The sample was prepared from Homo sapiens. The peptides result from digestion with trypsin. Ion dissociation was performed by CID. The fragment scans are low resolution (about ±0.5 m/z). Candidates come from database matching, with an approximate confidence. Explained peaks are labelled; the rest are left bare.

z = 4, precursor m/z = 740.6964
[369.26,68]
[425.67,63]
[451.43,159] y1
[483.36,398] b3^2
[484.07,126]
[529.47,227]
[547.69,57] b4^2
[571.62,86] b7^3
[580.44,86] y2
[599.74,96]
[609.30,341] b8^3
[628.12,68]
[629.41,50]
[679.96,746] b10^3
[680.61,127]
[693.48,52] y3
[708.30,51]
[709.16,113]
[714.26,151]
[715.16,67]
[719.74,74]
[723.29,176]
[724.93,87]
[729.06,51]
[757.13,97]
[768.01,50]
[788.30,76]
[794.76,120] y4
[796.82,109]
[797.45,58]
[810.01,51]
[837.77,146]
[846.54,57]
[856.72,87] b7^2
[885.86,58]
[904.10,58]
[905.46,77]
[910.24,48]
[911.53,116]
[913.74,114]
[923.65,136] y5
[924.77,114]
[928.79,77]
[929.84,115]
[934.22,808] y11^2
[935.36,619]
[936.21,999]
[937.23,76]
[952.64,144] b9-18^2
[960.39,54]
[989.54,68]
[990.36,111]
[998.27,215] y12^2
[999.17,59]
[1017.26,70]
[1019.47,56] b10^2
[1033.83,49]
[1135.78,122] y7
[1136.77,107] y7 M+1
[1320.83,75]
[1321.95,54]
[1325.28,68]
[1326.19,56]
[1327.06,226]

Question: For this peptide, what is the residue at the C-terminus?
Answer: Lysine, K.

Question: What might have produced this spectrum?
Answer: [+304.2071]-K[+304.2071]IDQEGK[+304.2071]IPDETLEK[+304.2071] (99%)

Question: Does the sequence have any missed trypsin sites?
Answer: The peptide has 2, after K1 and K7.

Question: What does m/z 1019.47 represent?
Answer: m/z 1019.47 = b10^2; the first 10 residues (KIDQEGKIPD), charge 2+.

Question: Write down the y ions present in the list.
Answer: y1, y2, y3, y4, y5, y7, y11 and y12.